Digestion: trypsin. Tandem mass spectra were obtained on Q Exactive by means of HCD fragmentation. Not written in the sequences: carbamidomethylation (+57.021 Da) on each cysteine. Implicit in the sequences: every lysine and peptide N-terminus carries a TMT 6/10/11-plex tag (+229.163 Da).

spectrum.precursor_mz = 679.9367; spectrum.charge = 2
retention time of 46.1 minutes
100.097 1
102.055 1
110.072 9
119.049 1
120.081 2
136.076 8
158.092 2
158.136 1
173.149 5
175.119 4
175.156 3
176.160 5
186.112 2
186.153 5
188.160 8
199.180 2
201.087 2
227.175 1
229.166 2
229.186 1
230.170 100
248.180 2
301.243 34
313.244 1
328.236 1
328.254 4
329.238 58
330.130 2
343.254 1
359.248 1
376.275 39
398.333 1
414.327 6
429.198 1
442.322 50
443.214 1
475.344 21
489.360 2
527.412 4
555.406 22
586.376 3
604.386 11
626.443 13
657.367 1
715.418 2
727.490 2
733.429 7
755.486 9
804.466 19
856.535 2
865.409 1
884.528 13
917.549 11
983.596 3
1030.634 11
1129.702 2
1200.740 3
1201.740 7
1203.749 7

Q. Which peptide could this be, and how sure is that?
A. VLIAEEVK
P(correct): 99%

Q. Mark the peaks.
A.
| m/z | ion |
|---|---|
| 102.055 | immonium E |
| 199.180 | int. LI-CO |
| 201.087 | int. AE |
| 227.175 | int. LI |
| 230.170 | whole tag |
| 301.243 | a1 |
| 329.238 | b1 |
| 330.130 | int. AEE |
| 359.248 | y1-NH3 |
| 376.275 | y1 |
| 414.327 | a2 |
| 429.198 | int. AEEV |
| 442.322 | b2 |
| 443.214 | int. IAEE |
| 475.344 | y2 |
| 527.412 | a3 |
| 555.406 | b3 |
| 586.376 | y3-H2O |
| 604.386 | y3 |
| 626.443 | b4 |
| 715.418 | y4-H2O |
| 727.490 | a5 |
| 733.429 | y4 |
| 755.486 | b5 |
| 804.466 | y5 |
| 856.535 | a6 |
| 884.528 | b6 |
| 917.549 | y6 |
| 983.596 | b7 |
| 1030.634 | y7 |

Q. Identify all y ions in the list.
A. y1, y2, y3, y4, y5, y6 and y7.